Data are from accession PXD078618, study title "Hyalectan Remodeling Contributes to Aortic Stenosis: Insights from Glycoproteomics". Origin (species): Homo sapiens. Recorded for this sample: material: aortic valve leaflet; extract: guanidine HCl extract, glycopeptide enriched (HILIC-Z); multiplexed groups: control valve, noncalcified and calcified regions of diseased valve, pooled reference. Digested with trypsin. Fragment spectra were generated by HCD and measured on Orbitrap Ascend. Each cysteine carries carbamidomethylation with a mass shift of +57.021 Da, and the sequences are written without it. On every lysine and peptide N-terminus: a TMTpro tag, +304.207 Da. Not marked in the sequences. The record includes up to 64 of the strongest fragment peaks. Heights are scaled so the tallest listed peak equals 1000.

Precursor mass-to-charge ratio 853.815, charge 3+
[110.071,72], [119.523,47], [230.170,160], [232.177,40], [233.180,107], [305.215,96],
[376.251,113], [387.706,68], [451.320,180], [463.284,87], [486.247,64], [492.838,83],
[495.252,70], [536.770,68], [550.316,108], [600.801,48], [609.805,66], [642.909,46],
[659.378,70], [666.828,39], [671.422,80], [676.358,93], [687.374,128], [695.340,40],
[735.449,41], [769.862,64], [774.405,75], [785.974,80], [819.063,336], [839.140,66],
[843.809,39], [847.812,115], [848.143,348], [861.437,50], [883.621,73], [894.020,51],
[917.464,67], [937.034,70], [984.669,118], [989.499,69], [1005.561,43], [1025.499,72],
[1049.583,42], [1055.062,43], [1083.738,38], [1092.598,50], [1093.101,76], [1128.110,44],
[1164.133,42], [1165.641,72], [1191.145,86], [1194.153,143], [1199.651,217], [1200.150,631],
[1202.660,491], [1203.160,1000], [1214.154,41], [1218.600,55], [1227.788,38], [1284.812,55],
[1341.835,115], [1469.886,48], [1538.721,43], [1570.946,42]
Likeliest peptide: ASSHSSQTQGGGSVTKK
Probability correct: 0.99
PTMs: only the fixed ones
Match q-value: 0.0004
Residues the ladder does not order: none
Peak annotations: imm H (110.071), whole tag (305.215), b1 (376.251), b5 2+ (387.706), y1 (451.320), b2 (463.284), b7-H2O 2+ (486.247), y3 2+ (492.838), b7 2+ (495.252), b8-H2O 2+ (536.770), b3 (550.316), b9-H2O 2+ (600.801), b9 2+ (609.805), y7 2+ (642.909), a4 (659.378), b11 2+ (666.828), y8 2+ (671.422), b4 (687.374), b12 2+ (695.340), y9 2+ (735.449), b5 (774.405), y10 2+ (785.974), parent-H2O 3+ (847.812), parent-NH3 3+ (848.143), b6 (861.437), y2 (883.621), y13 2+ (937.034), y3 (984.669), b7 (989.499), y14 2+ (1005.561), b16 2+ (1055.062), y4 (1083.738), y16 2+ (1092.598), y16 2+ M+1 (1093.101), b9 (1218.600), y6 (1227.788), y7 (1284.812), y8 (1341.835), y9 (1469.886), y10 (1570.946)